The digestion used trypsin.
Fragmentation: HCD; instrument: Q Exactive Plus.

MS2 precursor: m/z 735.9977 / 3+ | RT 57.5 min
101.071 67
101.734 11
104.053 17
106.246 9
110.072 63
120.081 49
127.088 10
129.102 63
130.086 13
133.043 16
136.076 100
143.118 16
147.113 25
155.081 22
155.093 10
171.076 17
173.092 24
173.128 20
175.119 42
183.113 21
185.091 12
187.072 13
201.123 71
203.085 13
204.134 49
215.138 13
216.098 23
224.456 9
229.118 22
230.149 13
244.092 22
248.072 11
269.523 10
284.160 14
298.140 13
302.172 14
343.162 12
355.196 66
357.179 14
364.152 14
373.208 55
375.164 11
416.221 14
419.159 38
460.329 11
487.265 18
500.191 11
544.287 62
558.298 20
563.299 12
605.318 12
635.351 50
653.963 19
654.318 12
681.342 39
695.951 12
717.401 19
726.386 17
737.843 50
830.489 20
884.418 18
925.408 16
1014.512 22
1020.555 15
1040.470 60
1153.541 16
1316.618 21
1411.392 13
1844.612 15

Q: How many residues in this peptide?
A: 19 amino acid residues.

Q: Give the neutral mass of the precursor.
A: The m/z less the proton mass (1.00728), all multiplied by 3, is 2204.971 Da.

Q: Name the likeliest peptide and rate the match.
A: LDQSC[+57.0215]QGTYIC[+57.0215]QAHGPWGK
Posterior probability: 99%
Alternative assignments: none in contention

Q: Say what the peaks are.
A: imm Q = 101.071; imm H = 110.072; y1-H2O = 129.102; y1-NH3 = 130.086; imm C(cam) = 133.043; imm Y = 136.076; y1 = 147.113; a2 = 201.123; y2 = 204.134; b2 = 229.118; b3 = 357.179; y4 = 487.265; y5 = 544.287; y6 = 681.342; y13 2+ = 737.843; y16 2+ = 925.408; y9 = 1040.470; y10 = 1153.541; y11 = 1316.618